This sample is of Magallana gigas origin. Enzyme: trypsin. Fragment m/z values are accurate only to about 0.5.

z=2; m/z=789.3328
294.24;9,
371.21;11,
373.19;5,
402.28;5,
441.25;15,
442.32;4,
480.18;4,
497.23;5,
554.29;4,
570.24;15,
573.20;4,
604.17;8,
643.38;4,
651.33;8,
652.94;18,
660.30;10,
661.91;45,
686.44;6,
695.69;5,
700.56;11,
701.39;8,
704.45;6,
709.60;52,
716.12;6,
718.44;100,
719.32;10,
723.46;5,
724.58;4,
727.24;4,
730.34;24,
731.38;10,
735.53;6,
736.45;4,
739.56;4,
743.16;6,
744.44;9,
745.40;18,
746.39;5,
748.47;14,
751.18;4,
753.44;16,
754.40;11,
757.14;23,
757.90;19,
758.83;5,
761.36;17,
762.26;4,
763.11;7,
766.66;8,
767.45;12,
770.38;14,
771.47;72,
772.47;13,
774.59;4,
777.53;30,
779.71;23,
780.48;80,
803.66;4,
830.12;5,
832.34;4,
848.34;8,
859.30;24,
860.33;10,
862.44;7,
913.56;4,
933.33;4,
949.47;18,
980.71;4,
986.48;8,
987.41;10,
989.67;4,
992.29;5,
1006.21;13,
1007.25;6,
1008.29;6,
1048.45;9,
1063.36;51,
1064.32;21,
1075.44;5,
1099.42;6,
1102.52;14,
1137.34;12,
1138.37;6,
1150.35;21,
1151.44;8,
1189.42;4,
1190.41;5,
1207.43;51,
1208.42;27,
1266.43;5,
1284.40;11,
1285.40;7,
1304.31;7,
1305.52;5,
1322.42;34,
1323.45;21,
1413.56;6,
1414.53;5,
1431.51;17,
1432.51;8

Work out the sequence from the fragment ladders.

With m/z 789.3328 and charge 2+, the precursor has a neutral mass of 1576.651 Da.

y series, read from the C-terminus, starting from water plus a proton (19.018):
y2 294.24: +275.22 = perhaps C(+57.02) + D, or F + K/Q, or K/Q + M(+15.99) (order unknown)
y3 441.25: +147.01 = F
y4 570.24: +128.99 = E
y5 730.34: +160.10 = C(+57.02)
y6 859.30: +128.96 = E
y7 1006.21: +146.91 = a gap consistent with F, or M(+15.99)
y8 1063.36: +57.15 = G
y9 1150.35: +86.99 = S
y10 1207.43: +57.08 = G
y11 1322.42: +114.99 = D
Interval from the last y ion to the full peptide (MH+): 255.24 = perhaps R + V (order unknown)

b ions, from the N-terminus, starting at a proton (1.007):
b? 371.21: +370.20 = a stretch of undetermined residues
b? 848.34: +477.13 = a stretch of undetermined residues
b? 1008.29: +159.95 = C(+57.02)
b? 1137.34: +129.05 = E
b? 1284.40: +147.06 = F
b? 1431.51: +147.11 = F
Taking water and the last b ion from MH+ leaves 128.14 = K/Q

What the steps support is [255.24 Da]DGSG[146.91 Da]EC[Carbamidomethyl]EFF(K/Q); they leave the rest open.

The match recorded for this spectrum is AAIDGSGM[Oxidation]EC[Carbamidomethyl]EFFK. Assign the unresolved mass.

Gap 255.24 -> AAI (255.158)
Gap 146.91 -> M[Oxidation] (147.035)
Whole peptide: calculated 1576.654 Da, measured 1576.651.

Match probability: 0.99
Peak assignments: y2 294.24 | b4 371.21 | y3 441.25 | y3 M+1 442.32 | b6-H2O 497.23 | b7-H2O 554.29 | y4 570.24 | y10++ 604.17 | y11++ 661.91 | y12++ 718.44 | y5 730.34 | y5 M+1 731.38 | precursor-H2O++ 780.48 | b9 848.34 | y6 859.30 | y6 M+1 860.33 | y7 1006.21 | y7 M+1 1007.25 | b10 1008.29 | y8 1063.36 | y8 M+1 1064.32 | b11 1137.34 | b11 M+1 1138.37 | y9 1150.35 | y9 M+1 1151.44 | y10-H2O 1189.42 | y10-NH3 1190.41 | y10 1207.43 | y10 M+1 1208.42 | b12-H2O 1266.43 | b12 1284.40 | b12 M+1 1285.40 | y11 1322.42 | y11 M+1 1323.45 | b13-H2O 1413.56 | b13-H2O M+1 1414.53 | b13 1431.51 | b13 M+1 1432.51